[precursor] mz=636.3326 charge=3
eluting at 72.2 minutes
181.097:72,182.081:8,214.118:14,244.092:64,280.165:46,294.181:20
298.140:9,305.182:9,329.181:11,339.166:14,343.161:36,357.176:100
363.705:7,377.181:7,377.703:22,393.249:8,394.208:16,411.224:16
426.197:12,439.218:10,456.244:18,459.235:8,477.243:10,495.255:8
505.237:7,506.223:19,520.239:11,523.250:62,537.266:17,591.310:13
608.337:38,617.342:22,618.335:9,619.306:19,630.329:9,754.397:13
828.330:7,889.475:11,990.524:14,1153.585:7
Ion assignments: 305.182 [y3]; 889.475 [y8]; 990.524 [y9]; 1153.585 [y10]; 617.342 [b5]; 754.397 [b6]; 377.703 [b6++]; 459.235 [b7++]; 630.329 [p-H2O+++]
Proposed sequence: DRVFVHYTGWLLDGTK
Confidence: 0.90
Alternative assignments: none
Modifications: none; Calculated mass: 1905.9737 Da; Backbone bonds with an ion: 5 of 15; Organism: Homo sapiens

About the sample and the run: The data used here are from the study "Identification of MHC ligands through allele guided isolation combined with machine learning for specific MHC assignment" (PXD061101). Taxon: Homo sapiens. W6/32 immunoprecipitation of MHC class I from CHAPS lysates, TFA elution, split onto C18 Sep-Pak with 5/20/35/50% ACN or sequential elution, C18 desalting; nanoLC (EASY-nLC 1200, C18-AQ, 44 min) on Orbitrap Exploris 480 / Q Exactive, DDA. Experimental condition: strain: LP-1; material: cell line MHC class I immunopeptides; extract: 50% acetonitrile C18 elution. Sample preparation did not include digestion with a protease. Tandem mass spectra were obtained by HCD.